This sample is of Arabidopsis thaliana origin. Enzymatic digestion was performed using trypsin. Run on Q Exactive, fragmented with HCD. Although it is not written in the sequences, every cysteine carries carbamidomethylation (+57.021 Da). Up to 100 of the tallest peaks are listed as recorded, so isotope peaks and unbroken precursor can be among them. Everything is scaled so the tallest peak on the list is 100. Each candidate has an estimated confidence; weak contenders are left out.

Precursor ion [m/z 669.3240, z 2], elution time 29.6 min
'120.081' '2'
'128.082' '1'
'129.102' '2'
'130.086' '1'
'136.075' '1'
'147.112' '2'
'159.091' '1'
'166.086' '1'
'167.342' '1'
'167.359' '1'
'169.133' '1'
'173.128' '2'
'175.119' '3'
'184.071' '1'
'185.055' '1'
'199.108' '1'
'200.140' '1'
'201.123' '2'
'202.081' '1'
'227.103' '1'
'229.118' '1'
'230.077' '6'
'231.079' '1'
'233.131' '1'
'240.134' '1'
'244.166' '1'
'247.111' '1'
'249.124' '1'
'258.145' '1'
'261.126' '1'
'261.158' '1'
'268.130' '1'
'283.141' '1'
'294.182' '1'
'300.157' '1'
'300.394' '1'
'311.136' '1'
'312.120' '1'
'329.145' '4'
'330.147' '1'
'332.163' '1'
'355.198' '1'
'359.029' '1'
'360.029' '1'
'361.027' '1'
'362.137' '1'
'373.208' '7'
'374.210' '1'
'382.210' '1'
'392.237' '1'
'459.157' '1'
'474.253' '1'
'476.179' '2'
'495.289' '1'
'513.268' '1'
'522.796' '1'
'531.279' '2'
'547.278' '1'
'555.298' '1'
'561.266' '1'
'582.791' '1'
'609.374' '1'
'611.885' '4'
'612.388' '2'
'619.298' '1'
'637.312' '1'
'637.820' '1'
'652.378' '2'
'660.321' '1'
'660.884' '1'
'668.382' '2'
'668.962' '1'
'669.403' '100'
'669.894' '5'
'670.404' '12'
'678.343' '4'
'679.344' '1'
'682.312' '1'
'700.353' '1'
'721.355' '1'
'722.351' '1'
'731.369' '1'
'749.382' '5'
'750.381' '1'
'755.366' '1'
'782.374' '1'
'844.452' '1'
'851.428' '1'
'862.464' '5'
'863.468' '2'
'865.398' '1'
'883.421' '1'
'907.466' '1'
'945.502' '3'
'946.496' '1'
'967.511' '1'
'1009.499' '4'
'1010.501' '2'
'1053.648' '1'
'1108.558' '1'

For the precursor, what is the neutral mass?
Taking the proton mass 1.00728 off the m/z and then multiplying by 2 gives 1336.633 Da.

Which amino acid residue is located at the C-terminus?
Lysine, i.e. K.

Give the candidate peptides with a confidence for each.
1. NDVM[Oxidation]LAFGTPEK 99%

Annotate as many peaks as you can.
imm. F (120.081); y1-H2O+ (129.102); y1-NH3+ (130.086); y1+ (147.112); internal TP (199.108); a2+ (202.081); internal PE (227.103); b2+ (230.077); b2+ M+1 (231.079); internal M[Oxidation]L-CO (233.131); internal VM[Oxidation] (247.111); y2-H2O+ (258.145); internal M[Oxidation]L (261.126); b3-H2O+ (311.136); b3-NH3+ (312.120); b3+ (329.145); b3+ M+1 (330.147); internal M[Oxidation]LA (332.163); y3-H2O+ (355.198); internal DVM[Oxidation] (362.137); y3+ (373.208); y3+ M+1 (374.210); b4-NH3+ (459.157); y4+ (474.253); b4+ (476.179); y5-H2O+ (513.268); y5+ (531.279); p-H2O++ (660.321); y6+ (678.343); y6+ M+1 (679.344); y7-H2O+ (731.369); y7+ (749.382); y7+ M+1 (750.381); y8-H2O+ (844.452); y8+ (862.464); y8+ M+1 (863.468); y9-CH4SO+ (945.502); y9+ (1009.499); y9+ M+1 (1010.501); y10+ (1108.558)

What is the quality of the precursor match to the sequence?
From the calculated m/z, 669.3239, an error of +0.1 ppm follows.